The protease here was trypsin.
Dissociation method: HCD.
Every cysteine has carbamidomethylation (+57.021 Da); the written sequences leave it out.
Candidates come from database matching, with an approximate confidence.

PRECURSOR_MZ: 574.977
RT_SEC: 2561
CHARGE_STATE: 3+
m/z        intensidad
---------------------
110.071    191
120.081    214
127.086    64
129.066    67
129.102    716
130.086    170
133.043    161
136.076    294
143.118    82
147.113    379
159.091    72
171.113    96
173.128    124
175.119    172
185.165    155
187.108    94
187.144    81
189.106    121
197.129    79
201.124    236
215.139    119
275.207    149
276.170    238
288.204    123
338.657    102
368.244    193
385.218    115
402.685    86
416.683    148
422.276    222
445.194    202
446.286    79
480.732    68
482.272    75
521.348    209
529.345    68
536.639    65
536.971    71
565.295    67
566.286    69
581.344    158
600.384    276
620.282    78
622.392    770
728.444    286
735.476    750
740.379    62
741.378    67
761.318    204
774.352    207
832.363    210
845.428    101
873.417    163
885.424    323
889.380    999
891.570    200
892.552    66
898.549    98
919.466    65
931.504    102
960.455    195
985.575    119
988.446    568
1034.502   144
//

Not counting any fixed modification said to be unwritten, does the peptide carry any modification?
None.

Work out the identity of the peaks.
y1 +K at 147.113; y2 +K at 275.207; y3 +F at 422.276; y4 +V at 521.348; y5 +T at 622.392; y6 +I at 735.476; y6 2+ at 368.244; y8 +GV at 891.570; y8 2+ at 446.286; y15 3+ at 536.639; b7 at 761.318; b8 +A at 832.363; b8 2+ at 416.683; b9 +G at 889.380; b9 2+ at 445.194; b10 +V at 988.446; y1-H2O at 129.102; y1-NH3 at 130.086; a10 at 960.455; internal-GA at 129.066; internal-TV-CO at 173.128; internal-IT-CO at 187.144; internal-IT-H2O at 197.129; internal-TV at 201.124; internal-IT at 215.139; internal-FK at 276.170; imm. F at 120.081; imm. Y at 136.076; y15 3+ iso1 at 536.971

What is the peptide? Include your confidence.
DPDRGYGAGVITVFKK
Estimated confidence: near certain
Runners-up: -